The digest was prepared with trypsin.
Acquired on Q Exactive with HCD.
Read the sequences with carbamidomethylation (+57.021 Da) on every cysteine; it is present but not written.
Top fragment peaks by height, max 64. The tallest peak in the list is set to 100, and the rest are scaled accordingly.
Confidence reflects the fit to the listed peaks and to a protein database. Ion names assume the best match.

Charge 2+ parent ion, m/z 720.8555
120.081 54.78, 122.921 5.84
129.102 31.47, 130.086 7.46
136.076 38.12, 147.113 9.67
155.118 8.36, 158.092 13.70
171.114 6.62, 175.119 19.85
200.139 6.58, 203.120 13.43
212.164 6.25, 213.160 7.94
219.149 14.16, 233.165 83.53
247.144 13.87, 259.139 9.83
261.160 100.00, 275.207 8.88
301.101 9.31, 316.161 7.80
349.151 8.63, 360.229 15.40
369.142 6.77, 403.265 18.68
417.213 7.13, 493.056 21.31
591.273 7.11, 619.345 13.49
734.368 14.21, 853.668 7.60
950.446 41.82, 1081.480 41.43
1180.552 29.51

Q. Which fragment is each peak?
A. 120.081 (imm. F); 129.102 (y1-H2O); 130.086 (y1-NH3); 147.113 (y1); 200.139 (internal AK); 219.149 (internal FV-CO); 233.165 (a2); 247.144 (internal FV); 261.160 (b2); 275.207 (y2); 360.229 (b3); 403.265 (y4); 619.345 (y6); 734.368 (y7); 950.446 (y9); 1081.480 (y10); 1180.552 (y11)

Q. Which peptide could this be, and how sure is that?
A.
* IFVMSEDSEGAKK (confidence 0.99)

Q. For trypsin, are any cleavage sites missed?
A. 1 skipped, after K12.

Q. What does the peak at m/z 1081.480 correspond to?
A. The identity of the m/z 1081.480 peak is y10: the last 10 residues (MSEDSEGAKK), charge 1+.